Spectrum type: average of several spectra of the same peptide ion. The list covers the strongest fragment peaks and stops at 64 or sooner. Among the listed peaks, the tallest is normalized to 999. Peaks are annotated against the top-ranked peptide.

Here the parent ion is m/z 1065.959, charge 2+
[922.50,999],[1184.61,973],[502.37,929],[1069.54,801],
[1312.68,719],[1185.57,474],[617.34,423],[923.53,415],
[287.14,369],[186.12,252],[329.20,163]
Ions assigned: 922.50 = y8; 1184.61 = y10; 502.37 = y4; 1069.54 = y9; 1312.68 = y11; 1185.57 = y10 iso1; 617.34 = y5; 923.53 = y8 iso1; 287.14 = b3
Best hit: TNASSDGWQDFASFDQAQR
Reliability: fairly confident, 90%
Modifications: none
Elemental formula: C90H127N27O34
Theoretical neutral mass: 2129.9039 Da

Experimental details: The sample was obtained from Zea mays. Dissociation method: HCD. The fragment scans are low resolution (about ±0.5 m/z).